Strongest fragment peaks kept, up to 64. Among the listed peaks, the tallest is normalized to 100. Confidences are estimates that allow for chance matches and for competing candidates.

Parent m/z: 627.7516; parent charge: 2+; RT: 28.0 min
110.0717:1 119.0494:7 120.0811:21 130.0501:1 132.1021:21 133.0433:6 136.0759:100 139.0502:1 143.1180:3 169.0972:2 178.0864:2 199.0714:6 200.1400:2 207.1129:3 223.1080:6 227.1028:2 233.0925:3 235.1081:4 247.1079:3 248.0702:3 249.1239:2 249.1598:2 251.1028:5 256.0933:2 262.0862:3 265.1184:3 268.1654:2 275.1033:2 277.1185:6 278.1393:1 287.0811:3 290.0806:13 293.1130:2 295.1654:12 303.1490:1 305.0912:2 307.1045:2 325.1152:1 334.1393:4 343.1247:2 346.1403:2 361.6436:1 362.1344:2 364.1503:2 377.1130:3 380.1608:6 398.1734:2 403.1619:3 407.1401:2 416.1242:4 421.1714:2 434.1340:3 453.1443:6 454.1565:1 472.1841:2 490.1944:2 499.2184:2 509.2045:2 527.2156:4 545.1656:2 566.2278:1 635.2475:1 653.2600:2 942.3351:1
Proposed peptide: YSFEGSC(+57.02)EYI (99%)
Modified residues: carbamidomethylation on C7
Elemental formula: C56H75N11O20S
Error: -1.9 ppm
Backbone bonds with an ion: 5 of 9
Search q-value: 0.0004
Protein match: Mucin-5B (MUC5B, Q9HC84)
Neutral mass: 1253.489 Da
Peak annotations: y1 (132.1021); y2 (295.1654); b2 (251.1028); b3 (398.1734); b4 (527.2156); b2-H2O (233.0925); b3-H2O (380.1608); b4-H2O (509.2045); b5-H2O (566.2278); b6-H2O (653.2600); b8-H2O (942.3351); a2 (223.1080); a4 (499.2184); int. SF-CO (207.1129); int. SF (235.1081); int. SC(+57.02) (248.0702); int. FE-CO (249.1239); int. C(+57.02)E-CO (262.0862); int. EY-CO (265.1184); int. EY-H2O (275.1033); int. FE (277.1185); int. GSC(+57.02)-H2O (287.0811); int. C(+57.02)E (290.0806); int. EY (293.1130); int. GSC(+57.02) (305.0912); int. FEG (334.1393); int. SFE-H2O (346.1403); int. SFE (364.1503); int. SC(+57.02)E (377.1130); int. SFEG (421.1714); int. EGSC(+57.02) (434.1340); int. C(+57.02)EY (453.1443); immonium F (120.0811); immonium C(cam) (133.0433); immonium Y (136.0759)

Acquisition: organism=Homo sapiens. The study asks whether elexacaftor/tezacaftor/ivacaftor (ETI) modulator therapy shifts the cystic fibrosis sputum proteome toward health. Sputum from people with cystic fibrosis was sampled before and after starting ETI and compared with sputum from healthy volunteers and with repeat samples from patients not eligible for ETI, using label-free proteomics. Conditions of this sample: material: sputum. Proteolysis was carried out with trypsin. MS used: Q Exactive HF.